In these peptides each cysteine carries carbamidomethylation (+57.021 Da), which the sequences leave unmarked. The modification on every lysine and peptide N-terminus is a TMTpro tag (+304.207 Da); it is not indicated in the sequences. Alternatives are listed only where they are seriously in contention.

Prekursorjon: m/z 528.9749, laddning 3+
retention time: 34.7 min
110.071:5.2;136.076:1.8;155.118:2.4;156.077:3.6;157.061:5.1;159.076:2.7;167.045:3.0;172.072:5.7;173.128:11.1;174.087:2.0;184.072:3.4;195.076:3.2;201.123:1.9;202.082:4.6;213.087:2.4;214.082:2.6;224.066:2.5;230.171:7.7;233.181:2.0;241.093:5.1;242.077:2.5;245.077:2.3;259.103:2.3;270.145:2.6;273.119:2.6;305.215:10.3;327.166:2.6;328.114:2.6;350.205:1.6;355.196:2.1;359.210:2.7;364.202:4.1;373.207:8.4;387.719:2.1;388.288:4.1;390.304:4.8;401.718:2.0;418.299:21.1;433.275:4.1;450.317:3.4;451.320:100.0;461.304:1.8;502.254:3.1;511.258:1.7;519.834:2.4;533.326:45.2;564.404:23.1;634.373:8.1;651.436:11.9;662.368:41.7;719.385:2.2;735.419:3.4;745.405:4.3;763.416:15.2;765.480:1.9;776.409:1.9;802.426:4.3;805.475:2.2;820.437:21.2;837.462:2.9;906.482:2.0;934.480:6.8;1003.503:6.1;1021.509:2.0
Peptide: LDETGNSLK (confident, 99%)
Modifications: only the fixed ones
Chemical formula: C56[13C]14H119N13[15N]4O23
Theoretical neutral mass: 1583.9016 Da
Bond coverage: 8 of 8
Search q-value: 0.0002
Taxon: Homo sapiens
Peak labels: internal TG 159.076; internal GN 172.072; internal SL-CO 173.128; internal NS-CO 174.087; internal NS-H2O 184.072; internal SL 201.123; internal NS 202.082; internal GNS-H2O 241.093; internal DE 245.077; internal GNS 259.103; internal TGN 273.119; intact tag 305.215; a1 390.304; b1 418.299; y1 451.320; b2 533.326; y2 564.404; a3 634.373; y3 651.436; b3 662.368; a4 735.419; b4-H2O 745.405; b4 763.416; y4 765.480; b5-H2O 802.426; y5-NH3 805.475; b5 820.437; a6 906.482; b6 934.480; b7-H2O 1003.503; b7 1021.509

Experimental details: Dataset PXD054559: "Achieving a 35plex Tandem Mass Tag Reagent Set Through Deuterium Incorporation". organism=Homo sapiens. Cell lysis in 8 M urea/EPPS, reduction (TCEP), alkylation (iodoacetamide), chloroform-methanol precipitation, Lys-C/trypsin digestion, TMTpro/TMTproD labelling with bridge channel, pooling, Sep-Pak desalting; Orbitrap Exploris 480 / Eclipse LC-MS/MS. Conditions of this sample: material: cells. The digesting enzyme was trypsin. MS/MS fragmentation: HCD.